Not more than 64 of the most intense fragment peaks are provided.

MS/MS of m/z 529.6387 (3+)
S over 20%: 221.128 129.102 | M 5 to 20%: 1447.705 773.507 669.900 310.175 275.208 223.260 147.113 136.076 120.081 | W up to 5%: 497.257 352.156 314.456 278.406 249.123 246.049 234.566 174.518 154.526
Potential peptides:
1. TFGTSVVDRVHLKK: weak, 60%
Peak identities:
immonium F	120.081
y1-H2O+	129.102
y1+	147.113
a2+	221.128
b2+	249.123
y2+	275.208
y12++	669.900

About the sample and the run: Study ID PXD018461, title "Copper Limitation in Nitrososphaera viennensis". Sample species: Nitrososphaera viennensis EN76. Conditions of this sample: strain: EN76; material: cells; treatment: copper limitation (TETA chelator); time: 13 days; extract: TRIzol protein extract. Digest: trypsin. Measurements were performed with Q Exactive Plus as the instrument. Peaks come from MaxQuant's processed lists, in which most multiply charged fragments are given as 1+.